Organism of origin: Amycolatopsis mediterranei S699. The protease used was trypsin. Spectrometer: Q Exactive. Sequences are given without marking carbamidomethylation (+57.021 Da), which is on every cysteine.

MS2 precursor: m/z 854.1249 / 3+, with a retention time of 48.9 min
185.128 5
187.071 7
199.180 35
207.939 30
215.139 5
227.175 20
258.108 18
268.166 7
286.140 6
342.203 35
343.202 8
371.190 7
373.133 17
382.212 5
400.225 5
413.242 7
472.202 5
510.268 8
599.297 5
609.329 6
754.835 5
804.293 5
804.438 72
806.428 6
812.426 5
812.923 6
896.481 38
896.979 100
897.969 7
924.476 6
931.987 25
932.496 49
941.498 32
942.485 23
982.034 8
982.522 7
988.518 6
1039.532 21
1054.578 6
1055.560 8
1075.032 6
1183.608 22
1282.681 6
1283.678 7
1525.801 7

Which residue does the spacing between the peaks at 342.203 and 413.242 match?
Difference 71.039, in line with alanine (A) (residue mass 71.037).

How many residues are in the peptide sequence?
Residue count: 23.

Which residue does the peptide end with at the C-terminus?
Arginine (R)

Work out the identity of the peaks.
int. DA 187.071
a2 199.180
b2 227.175
int. DAA 258.108
int. VAP 268.166
int. ADV 286.140
b3 342.203
int. LDAA 371.190
int. DAAD 373.133
b4 413.242
int. PAVNQ 510.268
b6 599.297
y6 804.438
y13^2 812.426
y13^2 13C 812.923
y15^2 896.481
y7-17 924.476
y16^2 931.987
y16^2 13C 932.496
y7 941.498
y8 1054.578
y9 1183.608
y10 1282.681
y10 13C 1283.678

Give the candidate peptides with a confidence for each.
LLDAADVAPAVNQVELHPYLQQR
Match confidence: confident

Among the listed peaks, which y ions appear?
y6, y7, y8, y9, y10, y13, y15 and y16.

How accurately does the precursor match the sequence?
Error +3.3 ppm vs. calculated m/z 854.1221.

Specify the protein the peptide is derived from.
Oxidoreductase (RAM_34775, A0A9R0P331), residues 150 to 172.

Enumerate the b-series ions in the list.
b2, b3, b4 and b6.